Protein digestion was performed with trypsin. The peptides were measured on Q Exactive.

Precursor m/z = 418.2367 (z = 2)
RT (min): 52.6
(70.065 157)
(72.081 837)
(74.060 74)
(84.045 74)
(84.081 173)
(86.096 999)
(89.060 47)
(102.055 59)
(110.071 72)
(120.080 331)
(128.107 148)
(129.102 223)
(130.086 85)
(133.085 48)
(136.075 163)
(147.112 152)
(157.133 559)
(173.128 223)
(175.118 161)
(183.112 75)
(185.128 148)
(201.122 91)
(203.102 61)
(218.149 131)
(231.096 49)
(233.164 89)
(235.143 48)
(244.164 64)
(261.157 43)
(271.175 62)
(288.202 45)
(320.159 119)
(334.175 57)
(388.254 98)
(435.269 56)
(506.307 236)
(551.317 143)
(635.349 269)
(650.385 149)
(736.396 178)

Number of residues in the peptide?
Peptide length = 7 residues.

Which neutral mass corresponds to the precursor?
The neutral mass is 834.459 Da, from (m/z − 1.00728) × 2.

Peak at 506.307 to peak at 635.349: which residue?
The gap equals 129.042 and corresponds to glutamate (E), which has a residue mass of 129.043.

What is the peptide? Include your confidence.
VTEAFLR
Est. probability: 99%

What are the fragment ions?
{"86.10": "immonium L/I", "72.08": "immonium V", "120.08": "immonium F", "635.35": "y5", "506.31": "y4", "173.13": "a2", "736.40": "y6", "175.12": "y1", "201.12": "b2", "233.16": "int(FL-CO)", "183.11": "b2-H2O", "84.05": "immonium E-H2O", "74.06": "immonium T", "271.18": "y2-NH3", "203.10": "int(TE-CO)", "102.06": "immonium E", "435.27": "y3", "231.10": "int(TE)", "288.20": "y2", "261.16": "int(FL)"}

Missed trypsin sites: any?
Missed cleavages: none.

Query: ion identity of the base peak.
The peak at m/z 86.096 is the ion immonium L/I, which here means the immonium ion of leucine or isoleucine.

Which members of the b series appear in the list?
b2.

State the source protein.
15-hydroxyprostaglandin dehydrogenase [NAD(+)] (MEDL_52598, A0A8S3UDK5), residues 216 to 222.